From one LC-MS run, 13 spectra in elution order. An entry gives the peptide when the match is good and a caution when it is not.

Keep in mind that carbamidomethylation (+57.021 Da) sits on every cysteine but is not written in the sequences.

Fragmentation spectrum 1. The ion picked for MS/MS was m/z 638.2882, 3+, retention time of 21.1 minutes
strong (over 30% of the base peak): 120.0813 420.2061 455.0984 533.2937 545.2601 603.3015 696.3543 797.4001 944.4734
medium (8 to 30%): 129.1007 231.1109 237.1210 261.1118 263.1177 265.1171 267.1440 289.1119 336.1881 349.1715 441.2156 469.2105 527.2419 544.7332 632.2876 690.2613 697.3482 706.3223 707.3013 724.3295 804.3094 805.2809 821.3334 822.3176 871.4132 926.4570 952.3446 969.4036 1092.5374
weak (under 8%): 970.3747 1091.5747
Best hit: QRSS[Phospho]PADFFTYLASDK
Confidence in the match: 0.80
Close rivals: QRS[Phospho]SPADFFTYLASDK [0.20]
Annotation (first sequence):
120.0813 Imm-F
129.1007 y1-H2O
237.1210 int. TY-CO
265.1171 int. TY
349.1715 y3
420.2061 y4
441.2156 b4-H3PO4
533.2937 y5
632.2876 prec-H2O+++
690.2613 b6-NH3
696.3543 y6
707.3013 b6
724.3295 b7-H3PO4
797.4001 y7
804.3094 b7-H2O
805.2809 b7-NH3
822.3176 b7
871.4132 b8-H3PO4
926.4570 y8-H2O
944.4734 y8
952.3446 b8-NH3

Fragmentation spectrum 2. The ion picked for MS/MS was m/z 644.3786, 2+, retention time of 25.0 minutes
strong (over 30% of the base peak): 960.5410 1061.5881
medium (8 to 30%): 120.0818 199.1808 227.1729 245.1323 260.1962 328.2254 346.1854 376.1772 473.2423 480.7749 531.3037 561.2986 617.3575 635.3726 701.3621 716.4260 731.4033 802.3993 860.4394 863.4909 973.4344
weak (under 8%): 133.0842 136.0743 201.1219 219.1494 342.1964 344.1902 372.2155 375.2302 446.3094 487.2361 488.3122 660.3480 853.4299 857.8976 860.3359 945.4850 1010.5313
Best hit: LITPFVELDIK
Confidence in the match: 0.99
Annotation:
120.0818 Imm-F
199.1808 a2
227.1729 b2
245.1323 int. PF
260.1962 y2
328.2254 b3
375.2302 y3
473.2423 int. PFVE
480.7749 y8++
488.3122 y4
531.3037 y9++
617.3575 y5
635.3726 prec-H2O++
716.4260 y6
863.4909 y7
960.5410 y8
1061.5881 y9

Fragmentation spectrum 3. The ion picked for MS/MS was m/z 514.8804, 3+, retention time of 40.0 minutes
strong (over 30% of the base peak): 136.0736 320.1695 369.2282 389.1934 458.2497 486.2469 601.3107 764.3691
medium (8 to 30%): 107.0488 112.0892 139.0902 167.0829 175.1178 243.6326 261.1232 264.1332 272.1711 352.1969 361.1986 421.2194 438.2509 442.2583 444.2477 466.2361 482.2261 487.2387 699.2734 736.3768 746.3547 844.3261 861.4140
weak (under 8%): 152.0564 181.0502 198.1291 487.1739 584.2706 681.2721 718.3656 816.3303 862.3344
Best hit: RYS[Phospho]PPYYS[Phospho]PPR
Confidence in the match: 0.99
Annotation:
136.0736 Imm-Y
175.1178 y1
261.1232 int. PY
272.1711 y2
320.1695 b2
352.1969 y3-NH3
369.2282 y3
389.1934 b3-H3PO4
438.2509 y4-H3PO4
482.2261 prec-H3PO4+++
486.2469 b4-H3PO4
487.1739 b3
601.3107 y5-H3PO4
681.2721 b5
699.2734 y5
746.3547 b6-H3PO4
764.3691 y6-H3PO4
844.3261 b6
861.4140 y7-H3PO4
862.3344 y6

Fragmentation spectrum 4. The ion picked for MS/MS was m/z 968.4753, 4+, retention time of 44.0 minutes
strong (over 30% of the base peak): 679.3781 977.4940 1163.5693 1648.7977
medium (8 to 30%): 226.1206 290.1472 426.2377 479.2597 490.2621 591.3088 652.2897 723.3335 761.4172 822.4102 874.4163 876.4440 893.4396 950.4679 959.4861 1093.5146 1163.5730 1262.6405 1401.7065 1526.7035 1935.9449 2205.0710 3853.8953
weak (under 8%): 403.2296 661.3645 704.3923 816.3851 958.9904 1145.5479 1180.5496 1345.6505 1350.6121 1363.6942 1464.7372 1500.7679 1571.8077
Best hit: none found

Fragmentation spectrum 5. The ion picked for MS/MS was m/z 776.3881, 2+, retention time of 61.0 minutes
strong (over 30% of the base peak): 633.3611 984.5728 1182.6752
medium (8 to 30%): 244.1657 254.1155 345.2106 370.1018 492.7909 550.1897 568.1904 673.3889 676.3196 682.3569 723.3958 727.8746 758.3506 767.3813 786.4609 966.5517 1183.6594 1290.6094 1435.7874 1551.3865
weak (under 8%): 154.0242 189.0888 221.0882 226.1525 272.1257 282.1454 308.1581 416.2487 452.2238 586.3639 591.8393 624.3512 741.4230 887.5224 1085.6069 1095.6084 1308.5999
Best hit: STT[Phospho]PTPTLSGLATPK
Confidence in the match: 0.98
Annotation:
189.0888 b2
244.1657 y2
272.1257 b3-H3PO4
345.2106 y3
370.1018 b3
416.2487 y4
492.7909 y10++
550.1897 b5-H2O
568.1904 b5
586.3639 y6
591.8393 y12++
633.3611 y13-H3PO4++
673.3889 y7
682.3569 y13++
767.3813 prec-H2O++
786.4609 y8
887.5224 y9
966.5517 y10-H2O
984.5728 y10
1085.6069 y11
1182.6752 y12
1290.6094 b13-H2O
1308.5999 b13

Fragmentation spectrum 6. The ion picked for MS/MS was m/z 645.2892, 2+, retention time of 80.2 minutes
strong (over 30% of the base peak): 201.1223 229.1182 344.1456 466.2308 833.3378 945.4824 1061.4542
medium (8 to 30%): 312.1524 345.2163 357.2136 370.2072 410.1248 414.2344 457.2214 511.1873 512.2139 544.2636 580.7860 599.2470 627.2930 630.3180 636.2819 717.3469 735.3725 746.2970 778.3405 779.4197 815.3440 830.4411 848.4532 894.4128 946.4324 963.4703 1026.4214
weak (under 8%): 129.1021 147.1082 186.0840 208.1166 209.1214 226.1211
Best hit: DIDLSFSS[Phospho]PTK
Confidence in the match: 0.95
Annotation:
129.1021 y1-H2O
201.1223 a2
229.1182 b2
344.1456 b3
345.2163 y3
414.2344 y4-H3PO4
457.2214 b4
512.2139 y4
544.2636 b5
599.2470 y5
636.2819 prec-H2O++
735.3725 y7-H3PO4
815.3440 y7-H2O
833.3378 y7
848.4532 y8-H3PO4
946.4324 y8
963.4703 y9-H3PO4
1061.4542 y9

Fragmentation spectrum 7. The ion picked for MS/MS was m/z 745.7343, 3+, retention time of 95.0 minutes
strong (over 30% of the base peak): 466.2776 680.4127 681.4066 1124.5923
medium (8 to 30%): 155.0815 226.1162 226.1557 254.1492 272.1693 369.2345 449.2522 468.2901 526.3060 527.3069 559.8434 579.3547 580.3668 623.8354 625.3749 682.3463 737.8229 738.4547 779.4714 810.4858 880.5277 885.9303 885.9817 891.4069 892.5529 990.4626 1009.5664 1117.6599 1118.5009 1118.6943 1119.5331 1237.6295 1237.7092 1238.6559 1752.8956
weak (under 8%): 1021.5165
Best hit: GKGS[Phospho]PVEGVVQPGALVTLPPPR
Confidence in the match: 0.90
Annotation:
226.1162 b3-NH3
272.1693 y2
449.2522 y4-NH3
466.2776 y4
579.3547 y5
680.4127 y6
779.4714 y7
891.4069 b9
892.5529 y8
990.4626 b10
1117.6599 y11
1118.5009 b11
1752.8956 b18-NH3

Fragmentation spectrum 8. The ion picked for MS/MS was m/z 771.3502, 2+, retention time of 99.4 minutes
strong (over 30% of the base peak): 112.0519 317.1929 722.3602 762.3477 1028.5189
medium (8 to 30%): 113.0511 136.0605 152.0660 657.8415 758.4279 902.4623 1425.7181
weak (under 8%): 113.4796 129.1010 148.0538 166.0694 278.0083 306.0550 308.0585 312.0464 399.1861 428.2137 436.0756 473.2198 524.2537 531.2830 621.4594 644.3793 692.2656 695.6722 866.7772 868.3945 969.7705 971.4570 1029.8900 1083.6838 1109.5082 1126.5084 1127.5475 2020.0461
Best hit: EGTKGS[Phospho]SGNLVDAAR
Confidence in the match: 0.95
Annotation:
317.1929 y3
399.1861 b4-NH3
531.2830 y5
644.3793 y6
657.8415 y14-H3PO4++
722.3602 prec-H3PO4++
758.4279 y7
762.3477 prec-H2O++
902.4623 y9
1028.5189 y11-H3PO4
1126.5084 y11
1127.5475 b12-H3PO4

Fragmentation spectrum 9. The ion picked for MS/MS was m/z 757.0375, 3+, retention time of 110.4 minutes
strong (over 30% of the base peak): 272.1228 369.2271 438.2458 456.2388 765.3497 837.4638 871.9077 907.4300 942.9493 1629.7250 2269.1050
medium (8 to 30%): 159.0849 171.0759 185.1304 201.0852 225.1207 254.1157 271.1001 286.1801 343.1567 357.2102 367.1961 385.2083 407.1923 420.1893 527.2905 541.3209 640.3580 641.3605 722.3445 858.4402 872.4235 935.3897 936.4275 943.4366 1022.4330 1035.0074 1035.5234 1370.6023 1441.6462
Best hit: AEALAALTSAFNSSPSSKS[Phospho]PPR
Confidence in the match: 0.95
Annotation:
201.0852 b2
254.1157 b3-H2O
272.1228 b3
357.2102 a4
367.1961 b4-H2O
369.2271 y3
385.2083 b4
407.1923 int. TSAF
420.1893 int. SAFN
438.2458 y4-H3PO4
456.2388 b5
527.2905 b6
640.3580 b7
837.4638 y8-H3PO4
858.4402 b18-H2O++
871.9077 y16++
907.4300 y17++
942.9493 y18++
1035.0074 y20++
1370.6023 y12
1441.6462 y13
1629.7250 y15

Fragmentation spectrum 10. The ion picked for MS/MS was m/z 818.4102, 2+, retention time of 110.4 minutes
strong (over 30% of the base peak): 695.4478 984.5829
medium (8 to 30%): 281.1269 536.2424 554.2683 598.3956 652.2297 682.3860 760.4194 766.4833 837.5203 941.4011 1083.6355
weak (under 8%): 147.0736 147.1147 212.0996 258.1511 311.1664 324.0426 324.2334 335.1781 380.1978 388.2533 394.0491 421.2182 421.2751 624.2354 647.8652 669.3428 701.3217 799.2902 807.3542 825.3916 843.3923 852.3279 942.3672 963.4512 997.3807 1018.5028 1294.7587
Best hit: SSS[Phospho]PNVFAAPPILQK
Confidence in the match: 0.90
Annotation:
147.0736 a2
147.1147 y1
388.2533 y3
598.3956 y5
624.2354 a6
652.2297 b6
682.3860 y13-H3PO4++
695.4478 y6
701.3217 b7-H3PO4
766.4833 y7
799.2902 b7
837.5203 y8
843.3923 b9-H3PO4
852.3279 b8-H2O
984.5829 y9
1083.6355 y10
1294.7587 y12

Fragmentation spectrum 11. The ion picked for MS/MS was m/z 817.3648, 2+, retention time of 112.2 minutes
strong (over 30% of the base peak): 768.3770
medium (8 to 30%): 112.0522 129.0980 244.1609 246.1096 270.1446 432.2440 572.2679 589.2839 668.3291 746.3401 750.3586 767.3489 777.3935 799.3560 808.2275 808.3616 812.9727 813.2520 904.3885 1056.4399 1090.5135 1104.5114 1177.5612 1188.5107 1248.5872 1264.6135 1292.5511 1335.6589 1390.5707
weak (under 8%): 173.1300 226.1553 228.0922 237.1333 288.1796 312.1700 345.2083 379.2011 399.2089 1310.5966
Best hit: SLSASGS[Phospho]FRNDSTPK
Confidence in the match: 0.95
Annotation:
173.1300 a2
226.1553 y2-H2O
244.1609 y2
246.1096 int. SAS
270.1446 b3-H2O
345.2083 y3
432.2440 y4
572.2679 b7-H3PO4
589.2839 y11-H3PO4++
668.3291 y13-H3PO4++
768.3770 prec-H3PO4++
808.3616 prec-H2O++
1090.5135 y10-H3PO4
1104.5114 b11-H3PO4
1177.5612 y11-H3PO4
1188.5107 y10
1248.5872 y12-H3PO4
1390.5707 b13

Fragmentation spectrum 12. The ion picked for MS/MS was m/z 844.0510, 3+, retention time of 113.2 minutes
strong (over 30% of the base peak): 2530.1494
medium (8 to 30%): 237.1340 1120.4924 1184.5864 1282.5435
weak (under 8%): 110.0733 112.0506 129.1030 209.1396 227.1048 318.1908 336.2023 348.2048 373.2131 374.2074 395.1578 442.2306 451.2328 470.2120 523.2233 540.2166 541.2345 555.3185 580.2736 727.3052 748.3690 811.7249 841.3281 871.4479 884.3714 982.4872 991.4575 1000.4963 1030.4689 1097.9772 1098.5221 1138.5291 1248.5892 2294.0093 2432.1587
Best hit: HVVDEPANEEKPSESSAALS[Phospho]PEK
Confidence in the match: 0.98
Annotation:
110.0733 Imm-H
129.1030 y1-H2O
209.1396 a2
227.1048 int. EP
237.1340 b2
318.1908 b3-H2O
336.2023 b3
373.2131 y3
442.2306 y4-H3PO4
451.2328 b4
540.2166 y4
541.2345 y10-NH3++
555.3185 y5-H3PO4
580.2736 b5
748.3690 b7
871.4479 y9-H3PO4
991.4575 b9
1000.4963 y10-H3PO4
1030.4689 b20-H3PO4++
1097.9772 y20++
1098.5221 y21-H3PO4++
1120.4924 b10
1184.5864 y12-H3PO4
1248.5892 b11
1282.5435 y12
2294.0093 y21
2530.1494 prec

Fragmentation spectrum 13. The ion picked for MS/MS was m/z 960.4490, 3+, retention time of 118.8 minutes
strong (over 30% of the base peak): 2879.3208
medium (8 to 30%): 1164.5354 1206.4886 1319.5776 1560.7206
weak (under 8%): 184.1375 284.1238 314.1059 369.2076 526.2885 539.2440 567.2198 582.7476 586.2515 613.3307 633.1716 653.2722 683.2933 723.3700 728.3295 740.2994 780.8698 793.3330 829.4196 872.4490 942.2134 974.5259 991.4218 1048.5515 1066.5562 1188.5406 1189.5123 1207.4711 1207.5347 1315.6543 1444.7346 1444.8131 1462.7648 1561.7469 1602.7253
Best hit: HLESFNFDSEIPADLPVTS[Phospho]SSHELK
Confidence in the match: 0.35
Close rivals: HLESFNFDSEIPADLPVTSS[Phospho]SHELK [0.30]; HLESFNFDSEIPADLPVT[Phospho]SSSHELK [0.25]
Annotation (first sequence):
284.1238 int. PAD
526.2885 y4
539.2440 b9++
613.3307 y5
728.3295 b6
780.8698 y14++
793.3330 b14-NH3++
1066.5562 y10-H3PO4
1164.5354 y10
1206.4886 b10
1319.5776 b11
1462.7648 y14-H3PO4
1560.7206 y14
1602.7253 b14
2879.3208 prec

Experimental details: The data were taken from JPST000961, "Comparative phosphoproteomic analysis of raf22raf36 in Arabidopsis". Taxonomy: Arabidopsis thaliana. enzyme=trypsin. Tandem mass spectra were obtained on TripleTOF 5600.